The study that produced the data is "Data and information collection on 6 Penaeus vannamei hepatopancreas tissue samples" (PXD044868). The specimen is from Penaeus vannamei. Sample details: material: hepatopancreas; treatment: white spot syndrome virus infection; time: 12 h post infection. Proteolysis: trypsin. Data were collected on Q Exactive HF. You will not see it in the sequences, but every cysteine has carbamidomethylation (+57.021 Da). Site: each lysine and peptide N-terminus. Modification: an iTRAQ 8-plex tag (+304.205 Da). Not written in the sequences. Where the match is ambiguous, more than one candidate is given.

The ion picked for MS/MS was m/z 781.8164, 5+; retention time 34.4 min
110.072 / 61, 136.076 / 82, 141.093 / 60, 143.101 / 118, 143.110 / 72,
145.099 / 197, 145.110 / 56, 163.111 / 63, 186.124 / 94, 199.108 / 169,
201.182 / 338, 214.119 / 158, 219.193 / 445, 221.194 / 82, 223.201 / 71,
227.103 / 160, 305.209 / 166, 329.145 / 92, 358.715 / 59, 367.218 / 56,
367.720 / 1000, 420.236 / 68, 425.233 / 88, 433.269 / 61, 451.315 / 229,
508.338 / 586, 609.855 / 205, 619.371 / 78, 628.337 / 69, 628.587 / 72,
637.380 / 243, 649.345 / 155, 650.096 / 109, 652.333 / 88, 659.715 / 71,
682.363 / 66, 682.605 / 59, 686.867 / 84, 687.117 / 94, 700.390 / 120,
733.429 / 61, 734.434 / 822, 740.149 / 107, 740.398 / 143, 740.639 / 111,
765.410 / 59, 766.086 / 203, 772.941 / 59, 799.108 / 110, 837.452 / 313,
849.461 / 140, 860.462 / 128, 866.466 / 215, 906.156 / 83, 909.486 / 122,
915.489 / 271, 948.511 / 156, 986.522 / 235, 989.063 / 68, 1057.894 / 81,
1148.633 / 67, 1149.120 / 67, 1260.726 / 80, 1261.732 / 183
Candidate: QTDKHPNKDFGDVN(deam)SFVNVDPEGK (35%); alternatively QTDKHPNKDFGDVNSFVN(deam)VDPEGK (25%); alternatively QTDKHPNKDFGDVNSFVNVDPEGK isolated at M+1 (15%); alternatively QTDKHPN(deam)KDFGDVNSFVNVDPEGK (10%)
Labelled peaks under the best match:
y4++	367.720
y4	734.434
y2	508.338
b14+++	837.452
b16+++	915.489
y3	637.380
b18+++	986.522
y1	451.315
b15+++	866.466
b5++	609.855
b12+++	766.086
PE-CO internal	199.108
PE internal	227.103
VN internal	214.119
b17+++	948.511
b3	649.345
y5	849.461
b13+++	799.108
VN-CO internal	186.124
NVD internal	329.145
y5++	425.233
b20+++	1057.894
y3-H2O	619.371
b9+++	659.715
b9++	989.063
b12++	1148.633
b1	433.269
immonium H	110.072
y4-H2O++	358.715